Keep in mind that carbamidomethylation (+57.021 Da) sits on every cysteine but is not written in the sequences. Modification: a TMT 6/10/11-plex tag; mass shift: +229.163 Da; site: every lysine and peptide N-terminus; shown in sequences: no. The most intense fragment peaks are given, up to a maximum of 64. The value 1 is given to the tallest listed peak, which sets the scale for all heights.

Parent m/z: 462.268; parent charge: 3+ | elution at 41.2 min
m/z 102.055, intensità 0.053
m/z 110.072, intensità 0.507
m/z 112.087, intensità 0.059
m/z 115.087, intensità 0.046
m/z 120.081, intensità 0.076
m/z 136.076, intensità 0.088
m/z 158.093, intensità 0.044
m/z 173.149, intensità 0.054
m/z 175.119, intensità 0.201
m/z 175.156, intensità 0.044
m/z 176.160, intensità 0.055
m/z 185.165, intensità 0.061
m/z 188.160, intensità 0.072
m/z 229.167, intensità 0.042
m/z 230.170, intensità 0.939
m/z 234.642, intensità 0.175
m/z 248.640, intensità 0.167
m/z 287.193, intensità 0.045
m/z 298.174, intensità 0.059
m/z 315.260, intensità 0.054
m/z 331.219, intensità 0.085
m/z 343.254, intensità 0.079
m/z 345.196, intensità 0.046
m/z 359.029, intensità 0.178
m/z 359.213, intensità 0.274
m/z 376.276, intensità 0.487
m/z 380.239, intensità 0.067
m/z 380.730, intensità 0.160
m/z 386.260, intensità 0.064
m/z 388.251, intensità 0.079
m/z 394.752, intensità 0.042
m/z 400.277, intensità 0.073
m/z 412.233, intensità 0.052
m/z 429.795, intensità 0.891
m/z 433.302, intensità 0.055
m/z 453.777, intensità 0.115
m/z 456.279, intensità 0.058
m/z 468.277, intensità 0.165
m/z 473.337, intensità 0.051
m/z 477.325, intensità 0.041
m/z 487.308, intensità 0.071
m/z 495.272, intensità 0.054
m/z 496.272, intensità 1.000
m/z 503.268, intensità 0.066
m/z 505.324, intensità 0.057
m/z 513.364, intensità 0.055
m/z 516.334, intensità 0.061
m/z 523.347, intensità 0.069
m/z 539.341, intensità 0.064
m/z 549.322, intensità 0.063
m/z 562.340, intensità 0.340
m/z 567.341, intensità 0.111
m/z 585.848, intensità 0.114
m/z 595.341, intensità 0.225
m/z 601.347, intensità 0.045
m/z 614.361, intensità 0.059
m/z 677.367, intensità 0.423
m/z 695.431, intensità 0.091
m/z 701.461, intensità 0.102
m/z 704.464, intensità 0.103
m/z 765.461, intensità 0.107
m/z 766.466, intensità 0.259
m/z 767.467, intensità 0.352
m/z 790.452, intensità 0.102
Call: Q(deam)HVIDGEK
Estimated confidence: 0.99
Alternatives: none
Calculated mass: 1383.7764 Da; Share of listed intensity explained: 52%; Backbone bonds with an ion: 7 of 7; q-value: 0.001; Source protein: Proliferation-associated protein 2G4 (Pa2g4, P50580); Species: Mus musculus; Order not fixed by the main ion series: none
Fragment annotation: y(1) +K at 376.276, y(2) +E at 505.324, y(3) +G at 562.340, y(4) +D at 677.367, y(5) +I at 790.452, b(1) +Q(deam) at 359.213, b(2) +H at 496.272, b(2)++ at 248.640, b(3) +V at 595.341, b(3)++ at 298.174, b(5)++ +ID at 412.233, y(2)-H2O at 487.308, a(1) at 331.219, a(2) at 468.277, a(3) at 567.341, imm(E) at 102.055, imm(H) at 110.072, intact tag at 230.170

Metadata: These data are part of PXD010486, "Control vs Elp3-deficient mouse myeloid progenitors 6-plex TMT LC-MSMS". Species: Mus musculus. Experimental condition: material: bone marrow myeloid progenitor cells (Lineage- Sca1- Kit+); genotypes mixed: control (Elp3 floxed) and Elp3-deficient (Elp3 floxed vav-iCre), 3 each. Digestion protease: trypsin. Instrument for these spectra: Q Exactive.